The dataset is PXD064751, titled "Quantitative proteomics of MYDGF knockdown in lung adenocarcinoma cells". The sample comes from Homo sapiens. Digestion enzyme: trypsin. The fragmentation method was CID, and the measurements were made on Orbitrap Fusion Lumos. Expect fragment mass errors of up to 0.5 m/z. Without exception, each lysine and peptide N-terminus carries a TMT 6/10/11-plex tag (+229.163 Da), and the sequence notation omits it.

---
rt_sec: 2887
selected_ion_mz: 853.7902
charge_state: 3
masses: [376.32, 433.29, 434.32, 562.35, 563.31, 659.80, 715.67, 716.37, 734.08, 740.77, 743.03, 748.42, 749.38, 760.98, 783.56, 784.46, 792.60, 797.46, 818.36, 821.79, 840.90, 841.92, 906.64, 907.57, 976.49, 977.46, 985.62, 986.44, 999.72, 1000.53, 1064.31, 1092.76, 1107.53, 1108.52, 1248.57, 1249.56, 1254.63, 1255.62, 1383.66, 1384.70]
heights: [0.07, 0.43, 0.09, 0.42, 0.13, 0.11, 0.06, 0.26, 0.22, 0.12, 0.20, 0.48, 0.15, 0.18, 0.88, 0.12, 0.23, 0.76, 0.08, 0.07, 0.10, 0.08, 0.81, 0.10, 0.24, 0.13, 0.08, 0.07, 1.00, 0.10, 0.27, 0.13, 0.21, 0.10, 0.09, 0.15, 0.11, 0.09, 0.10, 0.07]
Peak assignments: y1 +K (376.32), y2 +G (433.29), y3 +E (562.35), y4 +W (748.42), y6 +DL (976.49), y11++ (783.56), b8 (1107.53), b9 +F (1254.63), b10 +Q(deam) (1383.66), b11++ +T (743.03), b12++ +V (792.60), b14++ +DL (906.64), b15++ +W (999.72), b16++ +E (1064.31), b17++ +G (1092.76), b11-H2O++ (734.08), y12++ or b13-H2O++ (840.90), y2 iso1 (434.32), y4 iso1 (749.38), b8 iso1 (1108.52), b9 iso1 (1255.62), b10 iso1 (1384.70)
Candidate sequences:
1) YGINTTDIFQ(deam)TVDLWEGK: 0.75
2) YGIN(deam)TTDIFQTVDLWEGK: 0.20
The fragments leave the site open.
Protein's organism: Homo sapiens
Measured neutral mass: 2558.349 Da